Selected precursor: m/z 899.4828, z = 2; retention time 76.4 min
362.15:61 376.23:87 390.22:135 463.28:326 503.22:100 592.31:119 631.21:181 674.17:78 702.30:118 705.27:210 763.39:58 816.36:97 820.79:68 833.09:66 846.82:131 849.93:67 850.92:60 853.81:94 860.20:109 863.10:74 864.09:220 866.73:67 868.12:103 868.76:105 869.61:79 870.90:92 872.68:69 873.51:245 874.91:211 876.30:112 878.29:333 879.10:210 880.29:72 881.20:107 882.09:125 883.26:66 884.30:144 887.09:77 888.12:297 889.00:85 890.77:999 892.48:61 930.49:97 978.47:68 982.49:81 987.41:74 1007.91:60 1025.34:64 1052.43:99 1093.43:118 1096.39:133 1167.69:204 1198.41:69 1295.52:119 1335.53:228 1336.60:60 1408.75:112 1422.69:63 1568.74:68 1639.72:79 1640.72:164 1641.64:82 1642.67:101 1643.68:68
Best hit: (tmt)-C(cam)LQANNYLESK(tmt)
Confidence: very high
Error: +0.8 ppm | Share of listed intensity explained: 45% | Bond coverage: 10 of 10 | Protein match: Cx9C motif-containing protein 4 (Cmc4, Q61908) | Position in protein: 17-27 | Measured neutral mass: 1796.951 Da | Residues the ladder does not order: none
Ion assignments: a1 362.15 | y1 376.23 | b1 390.22 | y2 463.28 | b2 503.22 | y3 592.31 | b3 631.21 | a4 674.17 | b4 702.30 | y4 705.27 | b5 816.36 | precursor-H2O^2+ 890.77 | b6 930.49 | y6 982.49 | b7 1093.43 | y7 1096.39 | y8 1167.69 | y9 1295.52 | b9 1335.53 | b9 iso1 1336.60 | y10 1408.75 | b10 1422.69

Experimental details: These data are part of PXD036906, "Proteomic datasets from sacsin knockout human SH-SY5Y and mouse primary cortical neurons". The analysed material came from Mus musculus. Proteolysis was carried out with trypsin. Fragmentation | CID. Fragment m/z values are accurate only to about 0.5.